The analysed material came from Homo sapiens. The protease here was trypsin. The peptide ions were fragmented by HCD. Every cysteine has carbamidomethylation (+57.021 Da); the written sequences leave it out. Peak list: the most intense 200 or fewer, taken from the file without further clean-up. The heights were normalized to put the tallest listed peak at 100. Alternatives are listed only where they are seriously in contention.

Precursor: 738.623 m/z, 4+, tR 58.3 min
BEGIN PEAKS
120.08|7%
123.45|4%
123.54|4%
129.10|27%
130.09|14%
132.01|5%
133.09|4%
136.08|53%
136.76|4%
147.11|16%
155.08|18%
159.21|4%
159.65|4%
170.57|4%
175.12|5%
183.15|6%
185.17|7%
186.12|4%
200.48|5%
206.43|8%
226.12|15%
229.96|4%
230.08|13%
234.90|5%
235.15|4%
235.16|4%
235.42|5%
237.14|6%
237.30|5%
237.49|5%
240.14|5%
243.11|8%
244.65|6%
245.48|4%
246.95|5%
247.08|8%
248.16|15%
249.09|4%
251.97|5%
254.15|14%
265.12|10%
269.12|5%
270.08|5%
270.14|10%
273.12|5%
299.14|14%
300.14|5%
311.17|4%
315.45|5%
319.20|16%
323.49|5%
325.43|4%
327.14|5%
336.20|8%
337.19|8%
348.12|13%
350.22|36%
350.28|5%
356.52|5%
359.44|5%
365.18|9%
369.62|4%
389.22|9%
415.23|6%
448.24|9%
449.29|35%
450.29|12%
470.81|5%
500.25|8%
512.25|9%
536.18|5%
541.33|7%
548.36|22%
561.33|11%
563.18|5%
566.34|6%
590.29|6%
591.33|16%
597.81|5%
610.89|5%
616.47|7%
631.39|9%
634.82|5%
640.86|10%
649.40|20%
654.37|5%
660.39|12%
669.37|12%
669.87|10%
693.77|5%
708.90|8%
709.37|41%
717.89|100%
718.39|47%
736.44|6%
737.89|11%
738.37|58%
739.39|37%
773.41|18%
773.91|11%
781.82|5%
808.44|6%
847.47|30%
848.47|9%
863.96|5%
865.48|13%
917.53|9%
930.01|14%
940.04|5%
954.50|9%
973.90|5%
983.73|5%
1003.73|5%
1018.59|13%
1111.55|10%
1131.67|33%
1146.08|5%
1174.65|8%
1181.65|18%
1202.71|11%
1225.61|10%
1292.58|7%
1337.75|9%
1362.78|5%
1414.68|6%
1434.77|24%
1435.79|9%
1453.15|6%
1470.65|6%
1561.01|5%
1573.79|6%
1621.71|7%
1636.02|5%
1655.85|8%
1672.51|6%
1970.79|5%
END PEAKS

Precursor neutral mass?
2950.463 Da; that is (m/z − 1.00728) times 4.

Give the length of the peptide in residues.
26 amino acid residues.

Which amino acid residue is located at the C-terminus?
Lysine, written K.

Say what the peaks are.
y1+ +K: 147.11
y2+ +T: 248.16
y3+ +A: 319.20
y4+ +E: 448.24
y5+ +L: 561.33
y6+ +V: 660.39
y8+ +EK: 917.53
y9+ +T: 1018.59
y10+ +Y: 1181.65
y10++: 591.33
y11++ +V: 640.86
y12+ +G: 1337.75
y12++: 669.37
y13+ +P: 1434.77
y13++: 717.89
y15++ +YE: 863.96
b3+ +VIH: 350.22
b4+ +V: 449.29
b5+ +V: 548.36
b6+ +T: 649.40
b7+ +S: 736.44
b8+ +E: 865.48
b10+ +MD: 1111.55
b11+ +N: 1225.61
y1-H2O+: 129.10
y1-NH3+: 130.09
y13-H2O++: 708.90
y13-NH3++: 709.37
y14-H2O++: 773.41
b6-H2O+: 631.39
b8-H2O+: 847.47
a2+: 185.17
internal PG: 155.08
internal DN: 230.08
internal HV: 237.14
internal MD: 247.08
internal PGV: 254.15
internal YT: 265.12
internal HVV: 336.20
immonium Y: 136.08
b4+ isotope: 450.29
y12++ isotope: 669.87
y13++ isotope: 718.39
y14-H2O++ isotope: 773.91
b8-H2O+ isotope: 848.47

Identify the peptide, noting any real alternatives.
- VIHVVTSEMDNYEPGVYTEKVLEATK (confidence 0.99)

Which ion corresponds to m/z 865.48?
m/z 865.48 is labelled b8+, which refers to the first 8 residues (VIHVVTSE), charge 1+.

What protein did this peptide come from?
Catenin alpha-1 (CTNNA1, P35221), residues 552 to 577.

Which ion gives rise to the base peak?
Identity of m/z 717.89: y13++ - the last 13 residues (PGVYTEKVLEATK), charge 2+.